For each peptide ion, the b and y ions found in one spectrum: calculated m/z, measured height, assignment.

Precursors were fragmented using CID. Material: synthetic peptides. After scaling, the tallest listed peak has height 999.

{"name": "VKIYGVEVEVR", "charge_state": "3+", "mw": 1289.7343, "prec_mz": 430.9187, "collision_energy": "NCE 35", "mz": [137.60, 171.13, 175.12, 202.12, 228.17, 251.65, 252.66, 274.19, 281.17, 330.71, 341.25, 365.71, 394.22, 395.23, 403.23, 444.76, 475.75, 502.30, 504.32, 509.28, 532.29, 561.34, 596.34, 631.34, 660.41, 730.41, 787.43, 789.45, 888.52, 950.49, 1017.56], "intensity": [1, 6, 136, 20, 86, 410, 14, 365, 3, 316, 57, 42, 133, 999, 900, 181, 46, 895, 139, 146, 190, 164, 84, 464, 504, 14, 16, 291, 21, 1, 2], "label": ["y2²⁺", "b3²⁺", "y1", "y3²⁺", "b2", "y4²⁺", "b4²⁺", "y2", "b5²⁺", "b6²⁺", "b3", "y6²⁺", "y7²⁺", "b7²⁺", "y3", "b8²⁺", "y8²⁺", "y4", "b4", "b9²⁺", "y9²⁺", "b5", "y10²⁺", "y5", "b6", "y6", "y7", "b7", "b8", "y8", "b9"]}

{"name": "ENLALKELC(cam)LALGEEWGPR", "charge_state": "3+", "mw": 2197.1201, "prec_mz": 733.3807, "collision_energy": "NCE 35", "mz": [244.09, 258.14, 272.17, 329.19, 335.20, 357.18, 387.18, 428.21, 456.26, 472.24, 507.75, 515.27, 536.28, 541.30, 564.30, 592.82, 628.34, 644.31, 644.32, 669.39, 684.88, 713.39, 765.37, 773.36, 777.91, 798.44, 829.42, 830.38, 842.43, 885.96, 911.52, 921.48, 935.47, 943.46, 963.99, 978.02, 1012.51, 1014.50, 1071.55, 1127.58, 1184.63, 1255.67, 1287.61, 1368.76, 1400.70, 1425.78, 1554.82, 1683.86], "intensity": [11, 4, 107, 234, 1, 14, 9, 25, 9, 79, 26, 198, 25, 65, 47, 50, 276, 197, 197, 53, 340, 229, 14, 227, 114, 16, 79, 999, 294, 47, 51, 113, 559, 274, 456, 49, 26, 98, 31, 72, 33, 63, 3, 10, 1, 4, 1, 1], "label": ["b2", "y4²⁺", "y2", "y3", "b6²⁺", "b3", "y6²⁺", "b4", "b8²⁺", "y8²⁺", "y9²⁺", "y4", "b9²⁺", "b5", "y10²⁺", "b10²⁺", "b11²⁺", "y11²⁺", "y5", "b6", "b12²⁺", "b13²⁺", "y13²⁺", "y6", "b14²⁺", "b7", "y14²⁺", "y7", "b15²⁺", "y15²⁺", "b8", "y16²⁺", "b16²⁺", "y8", "b17²⁺", "y17²⁺", "b18²⁺", "y9", "b9", "y10", "b10", "b11", "y11", "b12", "y12", "b13", "b14", "b15"]}

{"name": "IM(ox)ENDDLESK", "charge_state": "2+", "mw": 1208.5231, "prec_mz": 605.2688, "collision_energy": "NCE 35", "mz": [234.14, 261.13, 296.15, 353.67, 363.19, 390.17, 410.69, 475.21, 476.27, 504.21, 548.73, 591.30, 619.24, 706.33, 734.27, 820.37, 847.35, 949.41, 976.39, 1063.42, 1096.45], "intensity": [163, 161, 15, 16, 158, 86, 24, 41, 240, 65, 529, 114, 58, 95, 57, 228, 31, 999, 82, 42, 102], "label": ["y2", "b2", "y5²⁺", "y6²⁺", "y3", "b3", "y7²⁺", "y8²⁺", "y4", "b4", "y9²⁺", "y5", "b5", "y6", "b6", "y7", "b7", "y8", "b8", "b9", "y9"]}

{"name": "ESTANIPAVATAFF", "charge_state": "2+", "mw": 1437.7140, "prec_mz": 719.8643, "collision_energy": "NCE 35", "mz": [217.08, 313.15, 318.13, 384.19, 389.17, 485.24, 503.21, 556.28, 616.29, 655.34, 713.35, 726.38, 784.38, 823.43, 883.45, 936.52, 954.49, 1050.56, 1055.54, 1121.60, 1126.57, 1222.65, 1273.64, 1309.68], "intensity": [2, 113, 3, 25, 9, 62, 28, 312, 515, 53, 1, 2, 40, 999, 425, 52, 89, 15, 34, 6, 182, 1, 15, 1], "label": ["b2", "y2", "b3", "y3", "b4", "y4", "b5", "y5", "b6", "y6", "b7", "y7", "b8", "y8", "b9", "y9", "b10", "y10", "b11", "y11", "b12", "y12", "b13", "y13"]}

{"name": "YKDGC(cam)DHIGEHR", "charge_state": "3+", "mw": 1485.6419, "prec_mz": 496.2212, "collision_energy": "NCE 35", "mz": [175.12, 249.62, 292.17, 306.17, 312.18, 374.70, 407.19, 432.21, 438.67, 464.21, 498.24, 512.22, 523.72, 540.74, 588.24, 598.25, 611.33, 624.24, 656.77, 662.30, 739.27, 748.38, 863.41, 876.33, 1023.44, 1080.46], "intensity": [40, 4, 91, 33, 132, 95, 36, 14, 87, 33, 5, 5, 8, 140, 100, 999, 72, 4, 84, 93, 36, 24, 4, 35, 4, 1], "label": ["y1", "y4²⁺", "b2", "y5²⁺", "y2", "y6²⁺", "b3", "y7²⁺", "b7²⁺", "b4", "y4", "y8²⁺", "b9²⁺", "y9²⁺", "b10²⁺", "y10²⁺", "y5", "b5", "b11²⁺", "y11²⁺", "b6", "y6", "y7", "b7", "y8", "y9"]}

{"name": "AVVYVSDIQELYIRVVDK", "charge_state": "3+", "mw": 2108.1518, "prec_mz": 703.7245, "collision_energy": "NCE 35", "mz": [262.14, 270.18, 308.69, 361.21, 365.23, 433.24, 446.77, 460.28, 503.31, 532.31, 567.83, 619.34, 631.86, 688.40, 729.46, 734.37, 745.91, 789.43, 825.45, 838.96, 847.46, 874.98, 892.53, 920.50, 924.52, 970.03, 975.51, 1005.61, 1019.56, 1104.56, 1134.65, 1217.64, 1262.71, 1380.70], "intensity": [1, 76, 1, 1, 1, 77, 8, 16, 8, 66, 9, 34, 20, 37, 3, 6, 109, 490, 3, 658, 11, 3, 6, 999, 6, 954, 4, 3, 3, 1, 1, 2, 6, 1], "label": ["y2", "b3", "y5²⁺", "y3", "y6²⁺", "b4", "y7²⁺", "y4", "y8²⁺", "b5", "y9²⁺", "b6", "y10²⁺", "y11²⁺", "y6", "b7", "y12²⁺", "y13²⁺", "b14²⁺", "y14²⁺", "b8", "b15²⁺", "y7", "y15²⁺", "b16²⁺", "y16²⁺", "b9", "y8", "y17²⁺", "b10", "y9", "b11", "y10", "b12"]}

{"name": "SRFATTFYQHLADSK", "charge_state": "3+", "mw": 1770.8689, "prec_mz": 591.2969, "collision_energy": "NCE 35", "mz": [196.11, 234.14, 244.14, 267.15, 282.15, 335.68, 349.17, 391.21, 406.21, 420.21, 462.25, 481.24, 487.74, 533.29, 551.77, 554.77, 563.29, 605.30, 620.30, 664.34, 670.35, 676.84, 691.34, 712.36, 764.88, 769.87, 798.41, 811.41, 813.39, 961.47, 974.47, 1102.53, 1108.54, 1209.59, 1239.59], "intensity": [1, 233, 10, 1, 2, 12, 15, 19, 7, 42, 16, 39, 13, 76, 12, 27, 92, 7, 83, 58, 130, 91, 23, 105, 28, 999, 36, 112, 88, 32, 47, 64, 3, 1, 4], "label": ["b3²⁺", "y2", "b2", "y5²⁺", "b5²⁺", "y6²⁺", "y3", "b3", "b7²⁺", "y4", "b4", "y8²⁺", "b8²⁺", "y5", "b9²⁺", "y9²⁺", "b5", "y10²⁺", "b10²⁺", "b6", "y6", "b11²⁺", "y12²⁺", "b12²⁺", "y13²⁺", "b13²⁺", "y7", "b7", "b14²⁺", "y8", "b8", "b9", "y9", "y10", "b10"]}

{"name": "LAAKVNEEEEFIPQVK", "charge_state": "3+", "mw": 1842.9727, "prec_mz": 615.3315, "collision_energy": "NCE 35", "mz": [185.13, 236.15, 242.17, 246.18, 256.17, 292.69, 299.19, 363.71, 366.23, 374.24, 384.26, 428.23, 430.75, 471.29, 483.33, 492.75, 495.27, 557.27, 584.38, 597.37, 624.31, 630.81, 681.33, 687.35, 726.41, 731.45, 735.88, 794.91, 799.91, 830.43, 849.44, 855.46, 860.49, 865.95, 984.50, 989.53, 1113.54, 1118.57, 1247.62, 1260.61, 1373.69, 1588.82, 1598.81], "intensity": [13, 5, 4, 16, 11, 10, 2, 7, 23, 18, 27, 52, 14, 999, 50, 194, 35, 305, 324, 165, 9, 471, 18, 631, 63, 363, 19, 14, 21, 184, 224, 92, 145, 50, 87, 45, 70, 9, 3, 54, 10, 1, 1], "label": ["b2", "y4²⁺", "b5²⁺", "y2", "b3", "y5²⁺", "b6²⁺", "b7²⁺", "y6²⁺", "y3", "b4", "b8²⁺", "y7²⁺", "y4", "b5", "b9²⁺", "y8²⁺", "b10²⁺", "y5", "b6", "y10²⁺", "b11²⁺", "y11²⁺", "b12²⁺", "b7", "y6", "b13²⁺", "y13²⁺", "b14²⁺", "y14²⁺", "b15²⁺", "b8", "y7", "y15²⁺", "b9", "y8", "b10", "y9", "y10", "b11", "b12", "y13", "b14"]}

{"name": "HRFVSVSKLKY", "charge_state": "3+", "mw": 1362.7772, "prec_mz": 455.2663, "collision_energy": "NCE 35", "mz": [147.59, 182.08, 212.13, 221.12, 270.66, 276.18, 294.17, 310.18, 314.17, 319.70, 363.71, 369.23, 407.22, 412.75, 423.26, 441.24, 462.28, 471.27, 527.81, 535.82, 540.30, 551.36, 591.86, 613.87, 627.34, 638.39, 726.40, 737.46, 813.44, 824.49, 923.56, 941.53, 1054.62, 1070.62], "intensity": [3, 347, 7, 41, 77, 9, 57, 66, 170, 75, 198, 999, 93, 71, 100, 49, 15, 128, 334, 23, 107, 69, 436, 46, 67, 312, 93, 223, 26, 40, 5, 20, 12, 1], "label": ["b2²⁺", "y1", "y3²⁺", "b3²⁺", "b4²⁺", "y4²⁺", "b2", "y2", "b5²⁺", "y5²⁺", "b6²⁺", "y6²⁺", "b7²⁺", "y7²⁺", "y3", "b3", "y8²⁺", "b8²⁺", "b9²⁺", "y9²⁺", "b4", "y4", "b10²⁺", "y10²⁺", "b5", "y5", "b6", "y6", "b7", "y7", "y8", "b8", "b9", "y9"]}

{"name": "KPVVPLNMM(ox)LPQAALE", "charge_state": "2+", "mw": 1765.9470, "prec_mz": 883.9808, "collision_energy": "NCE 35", "mz": [261.14, 325.22, 332.18, 403.22, 424.29, 440.26, 513.78, 521.34, 531.28, 570.32, 618.85, 628.33, 634.43, 718.39, 741.41, 748.47, 753.91, 810.45, 888.45, 1019.49, 1026.55, 1133.53, 1139.63, 1236.68, 1246.62, 1343.67, 1364.74, 1435.78, 1442.74, 1506.82, 1541.81, 1619.90], "intensity": [12, 62, 5, 17, 460, 3, 1, 5, 5, 3, 7, 390, 36, 212, 61, 42, 793, 999, 4, 39, 81, 36, 539, 25, 3, 429, 77, 49, 33, 43, 14, 4], "label": ["y2", "b3", "y3", "y4", "b4", "b8²⁺", "b9²⁺", "b5", "y5", "b10²⁺", "b11²⁺", "y6", "b6", "b13²⁺", "y7", "b7", "b14²⁺", "b15²⁺", "y8", "y9", "b9", "y10", "b10", "b11", "y11", "y12", "b12", "b13", "y13", "b14", "y14", "b15"]}

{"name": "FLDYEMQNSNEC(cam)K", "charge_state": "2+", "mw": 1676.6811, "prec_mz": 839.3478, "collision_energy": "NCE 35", "mz": [261.16, 307.14, 376.16, 376.19, 436.19, 440.18, 539.25, 550.23, 570.23, 637.26, 651.76, 668.29, 709.27, 751.30, 765.81, 799.33, 879.36, 927.39, 1010.40, 1041.43, 1128.47, 1139.45, 1242.51, 1302.51, 1371.55, 1417.54, 1530.62, 1531.58], "intensity": [94, 134, 291, 291, 122, 33, 153, 277, 13, 477, 57, 404, 168, 804, 88, 398, 631, 390, 999, 206, 212, 659, 82, 331, 319, 474, 9, 145], "label": ["b2", "y2", "y6²⁺", "b3", "y3", "y7²⁺", "b4", "y4", "y9²⁺", "y5", "y10²⁺", "b5", "y11²⁺", "y6", "y12²⁺", "b6", "y7", "b7", "y8", "b8", "b9", "y9", "b10", "y10", "b11", "y11", "y12", "b12"]}

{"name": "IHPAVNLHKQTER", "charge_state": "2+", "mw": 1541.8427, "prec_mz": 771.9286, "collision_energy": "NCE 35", "mz": [251.15, 304.16, 348.20, 405.21, 419.24, 456.26, 513.28, 518.31, 533.27, 562.81, 569.83, 598.33, 620.35, 632.35, 646.86, 661.36, 684.87, 715.39, 745.44, 798.42, 882.49, 911.51, 1010.59, 1025.55, 1124.62, 1138.65, 1195.65, 1239.70, 1292.71, 1368.74, 1429.77], "intensity": [58, 2, 3, 9, 8, 1, 6, 9, 26, 10, 1, 11, 1, 17, 999, 34, 5, 40, 25, 52, 14, 24, 22, 48, 29, 2, 8, 1, 241, 10, 1], "label": ["b2", "y2", "b3", "y3", "b4", "y7²⁺", "y8²⁺", "b5", "y4", "y9²⁺", "b10²⁺", "y10²⁺", "b11²⁺", "b6", "y11²⁺", "y5", "b12²⁺", "y12²⁺", "b7", "y6", "b8", "y7", "b9", "y8", "y9", "b10", "y10", "b11", "y11", "b12", "y12"]}